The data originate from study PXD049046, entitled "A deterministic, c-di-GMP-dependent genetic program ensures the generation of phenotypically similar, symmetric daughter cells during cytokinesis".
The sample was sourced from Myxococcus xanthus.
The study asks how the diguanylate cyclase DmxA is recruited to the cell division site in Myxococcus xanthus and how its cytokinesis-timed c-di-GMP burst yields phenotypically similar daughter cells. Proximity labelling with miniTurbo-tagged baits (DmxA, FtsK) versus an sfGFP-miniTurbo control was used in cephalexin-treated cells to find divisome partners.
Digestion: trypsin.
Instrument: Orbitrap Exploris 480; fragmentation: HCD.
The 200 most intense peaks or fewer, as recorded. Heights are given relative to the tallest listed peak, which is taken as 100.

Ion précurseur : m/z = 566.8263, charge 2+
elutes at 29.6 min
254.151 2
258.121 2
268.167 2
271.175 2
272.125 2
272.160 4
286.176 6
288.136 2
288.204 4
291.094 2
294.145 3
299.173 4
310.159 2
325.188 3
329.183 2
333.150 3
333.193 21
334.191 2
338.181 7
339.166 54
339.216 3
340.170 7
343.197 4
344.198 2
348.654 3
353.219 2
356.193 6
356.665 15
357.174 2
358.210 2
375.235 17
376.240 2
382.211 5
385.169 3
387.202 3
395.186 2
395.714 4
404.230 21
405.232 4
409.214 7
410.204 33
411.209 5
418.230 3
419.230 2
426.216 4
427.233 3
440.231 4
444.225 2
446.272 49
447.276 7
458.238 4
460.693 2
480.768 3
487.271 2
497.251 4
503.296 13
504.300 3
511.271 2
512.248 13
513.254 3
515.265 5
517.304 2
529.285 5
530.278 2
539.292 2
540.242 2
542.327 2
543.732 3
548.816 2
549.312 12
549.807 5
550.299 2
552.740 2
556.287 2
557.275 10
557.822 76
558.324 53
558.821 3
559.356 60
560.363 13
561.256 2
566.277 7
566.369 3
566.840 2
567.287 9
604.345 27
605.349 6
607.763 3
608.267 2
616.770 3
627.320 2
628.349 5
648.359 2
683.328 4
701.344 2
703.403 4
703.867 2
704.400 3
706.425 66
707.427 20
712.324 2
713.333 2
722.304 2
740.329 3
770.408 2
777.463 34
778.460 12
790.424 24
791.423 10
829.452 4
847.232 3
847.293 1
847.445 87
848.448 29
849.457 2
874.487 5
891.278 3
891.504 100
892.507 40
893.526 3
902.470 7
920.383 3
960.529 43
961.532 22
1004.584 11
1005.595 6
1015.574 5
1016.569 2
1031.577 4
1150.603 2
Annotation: 288.204 -> y2 +LR; 375.235 -> y3 +S; 446.272 -> y4 +A; 559.356 -> y5 +L; 706.425 -> y6 +F; 777.463 -> y7 +A; 891.504 -> y8 +N; 1004.584 -> y9 +L; 356.193 -> b3 +QLN; 427.233 -> b4 +A; 271.175 -> y2-NH3; 358.210 -> y3-NH3; 542.327 -> y5-NH3; 338.181 -> b3-H2O; 339.166 -> b3-NH3; 410.204 -> b4-NH3; 556.287 -> b5-H2O; 557.275 -> b5-NH3; 557.822 -> precursor-H2O++; 254.151 -> LAS-H2O internal; 272.160 -> LAS internal; 299.173 -> LNA internal; 419.230 -> FLAS internal; 340.170 -> b3-NH3 isotope; 376.240 -> y3 isotope; 411.209 -> b4-NH3 isotope; 447.276 -> y4 isotope; 558.324 -> precursor-H2O++ isotope; 558.821 -> precursor-H2O++ 2nd isotope; 560.363 -> y5 isotope; 707.427 -> y6 isotope; 778.460 -> y7 isotope; 892.507 -> y8 isotope; 1005.595 -> y9 isotope
Ranking:
#1 QLNAFLASLR (99%)
Formula: C51H85N15O14; Theoretical neutral mass: 1131.6400 Da; Mass error: -1.8 ppm; Matched intensity: 55%; Bond coverage: 8 of 9; Precursor neutral mass: 1131.638 Da; Stretches of unproven order: L9-R10